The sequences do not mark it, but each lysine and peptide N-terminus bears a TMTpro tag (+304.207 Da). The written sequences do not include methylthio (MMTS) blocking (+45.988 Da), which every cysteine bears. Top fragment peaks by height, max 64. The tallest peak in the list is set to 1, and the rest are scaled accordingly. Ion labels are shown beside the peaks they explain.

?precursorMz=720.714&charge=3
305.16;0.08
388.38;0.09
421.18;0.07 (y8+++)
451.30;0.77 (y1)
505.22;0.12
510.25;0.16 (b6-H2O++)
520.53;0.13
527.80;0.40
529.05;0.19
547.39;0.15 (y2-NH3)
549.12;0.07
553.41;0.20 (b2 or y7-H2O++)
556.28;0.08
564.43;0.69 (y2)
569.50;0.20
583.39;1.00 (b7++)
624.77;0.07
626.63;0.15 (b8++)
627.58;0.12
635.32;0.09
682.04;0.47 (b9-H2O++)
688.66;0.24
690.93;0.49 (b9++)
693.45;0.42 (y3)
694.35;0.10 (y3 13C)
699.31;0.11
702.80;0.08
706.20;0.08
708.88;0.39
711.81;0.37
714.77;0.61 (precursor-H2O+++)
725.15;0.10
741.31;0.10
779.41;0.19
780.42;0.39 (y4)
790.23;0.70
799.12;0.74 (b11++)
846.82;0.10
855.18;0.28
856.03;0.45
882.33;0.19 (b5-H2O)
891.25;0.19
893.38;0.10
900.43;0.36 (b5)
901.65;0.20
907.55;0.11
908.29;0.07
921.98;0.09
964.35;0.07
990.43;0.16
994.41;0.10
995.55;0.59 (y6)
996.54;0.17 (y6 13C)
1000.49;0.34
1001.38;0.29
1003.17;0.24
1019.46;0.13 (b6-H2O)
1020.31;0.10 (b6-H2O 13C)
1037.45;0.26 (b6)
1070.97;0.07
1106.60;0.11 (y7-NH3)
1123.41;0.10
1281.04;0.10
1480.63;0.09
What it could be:
1. TFEMSHQSQSELK, probability 99%
Calculated mass: 2159.1178 Da
Intensity explained: 54%
Cleavages seen: 8 of 12
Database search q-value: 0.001
Organism: Homo sapiens
Precursor neutral mass: 2159.120 Da

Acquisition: Biological source: Homo sapiens. The sample: strain: neuroblastoma cell line expressing inducible ALK-BirA*; material: cells; extract: streptavidin pull-down of biotinylated proteins. Digest: trypsin. Fragmentation: CID; instrument: Orbitrap Fusion Lumos. The fragment scans are low resolution (about ±0.5 m/z).